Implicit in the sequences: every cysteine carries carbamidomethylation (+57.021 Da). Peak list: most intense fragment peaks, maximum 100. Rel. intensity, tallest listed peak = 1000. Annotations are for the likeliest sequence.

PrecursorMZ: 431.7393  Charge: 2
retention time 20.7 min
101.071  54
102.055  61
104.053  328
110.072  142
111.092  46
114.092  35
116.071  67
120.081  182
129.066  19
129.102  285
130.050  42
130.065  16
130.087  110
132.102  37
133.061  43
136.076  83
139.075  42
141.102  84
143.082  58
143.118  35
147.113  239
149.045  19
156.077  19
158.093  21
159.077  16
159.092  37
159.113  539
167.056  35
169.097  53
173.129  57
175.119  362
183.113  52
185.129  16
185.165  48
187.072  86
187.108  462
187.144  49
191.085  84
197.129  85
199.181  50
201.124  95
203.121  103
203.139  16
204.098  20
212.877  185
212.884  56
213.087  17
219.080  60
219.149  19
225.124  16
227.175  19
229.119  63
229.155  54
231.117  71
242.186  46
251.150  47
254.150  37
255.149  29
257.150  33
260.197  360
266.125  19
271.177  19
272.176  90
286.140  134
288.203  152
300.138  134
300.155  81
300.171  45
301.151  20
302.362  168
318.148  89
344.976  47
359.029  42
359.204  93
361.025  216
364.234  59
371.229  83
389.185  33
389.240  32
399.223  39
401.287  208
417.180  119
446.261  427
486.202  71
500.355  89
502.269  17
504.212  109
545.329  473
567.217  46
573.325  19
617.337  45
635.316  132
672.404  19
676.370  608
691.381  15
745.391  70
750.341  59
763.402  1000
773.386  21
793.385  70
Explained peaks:
y1: 147.11
y2: 260.20
y3: 389.24
y4: 446.26
y5: 545.33
y6: 676.37
y7: 763.40
b2: 187.11
b3: 318.15
y1-H2O: 129.10
y1-NH3: 130.09
y2-H2O: 242.19
y3-H2O: 371.23
y7-H2O: 745.39
b2-H2O: 169.10
b3-H2O: 300.14
a2: 159.11
int GE-CO: 159.08
int GE: 187.07
int SM-CO: 191.09
int MV-CO: 203.12
int SM: 219.08
int MV: 231.12
int VGE: 286.14
int GEI: 300.16
int VGEI: 399.22
int MVGE: 417.18
E immonium: 102.06
M immonium: 104.05
Matches:
  VSMVGEIK - 99%
Modified residues: none
Chemical formula: C37H67N9O12S
Monoisotopic mass: 861.4630 Da
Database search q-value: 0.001
Source protein: D-alanine--D-alanine ligase (ddl, Q5ZSA7)
Position in protein: 237-244

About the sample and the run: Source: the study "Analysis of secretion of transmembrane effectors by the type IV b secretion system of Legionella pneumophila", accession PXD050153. Taxonomy: Legionella pneumophila. Proteolytic enzyme: trypsin. Instrument: Q Exactive (fragmentation by HCD).